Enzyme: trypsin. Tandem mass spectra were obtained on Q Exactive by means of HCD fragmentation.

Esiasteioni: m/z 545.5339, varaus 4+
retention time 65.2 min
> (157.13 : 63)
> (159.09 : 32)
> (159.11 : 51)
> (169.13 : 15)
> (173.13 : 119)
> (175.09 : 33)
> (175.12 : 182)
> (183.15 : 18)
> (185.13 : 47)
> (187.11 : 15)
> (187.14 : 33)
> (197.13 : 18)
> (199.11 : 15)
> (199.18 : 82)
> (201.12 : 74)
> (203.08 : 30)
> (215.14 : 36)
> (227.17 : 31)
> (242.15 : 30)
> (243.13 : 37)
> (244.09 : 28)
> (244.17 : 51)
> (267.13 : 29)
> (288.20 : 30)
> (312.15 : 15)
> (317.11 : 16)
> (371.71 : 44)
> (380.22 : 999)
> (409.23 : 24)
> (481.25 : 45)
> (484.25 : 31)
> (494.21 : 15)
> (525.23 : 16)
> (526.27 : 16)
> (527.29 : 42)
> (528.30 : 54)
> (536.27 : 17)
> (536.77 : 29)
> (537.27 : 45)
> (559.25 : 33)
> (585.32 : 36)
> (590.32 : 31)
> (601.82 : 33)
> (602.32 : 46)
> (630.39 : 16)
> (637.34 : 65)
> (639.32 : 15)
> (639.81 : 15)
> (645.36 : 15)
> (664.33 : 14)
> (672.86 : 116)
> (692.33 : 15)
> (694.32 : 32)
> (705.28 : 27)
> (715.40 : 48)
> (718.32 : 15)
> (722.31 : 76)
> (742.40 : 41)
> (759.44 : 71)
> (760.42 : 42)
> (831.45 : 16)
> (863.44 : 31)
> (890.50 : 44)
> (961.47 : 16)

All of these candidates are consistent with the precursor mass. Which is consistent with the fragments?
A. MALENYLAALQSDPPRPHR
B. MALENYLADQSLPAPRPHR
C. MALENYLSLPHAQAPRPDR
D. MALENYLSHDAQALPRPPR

Option A, MALENYLAALQSDPPRPHR. b and y ions matched to peaks: 11 for A, 7 for B, 5 for C and 5 for D.

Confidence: confident, 99%
Peak annotations: y6^2 380.22 | y1 175.12 | y12^2 672.86 | b6 722.31 | y6 759.44 | y11^2 637.34 | int(AL-28) 157.13 | int(AL) 185.13 | y10^2 13C 602.32 | y8^2 481.25 | y6-17^2 371.71 | y6-17 742.40 | int(LE) 243.13 | int(LE-28) 215.14 | int(PPRPH) 585.32 | b5 559.25 | y10^2 601.82 | a2 175.09 | a6 694.32 | b2 203.08 | int(LQ) 242.15 | y9-17^2 536.77 | int(EN) 244.09 | b6-17 705.28 | y3 409.23 | y9-18^2 536.27 | y5-17 645.36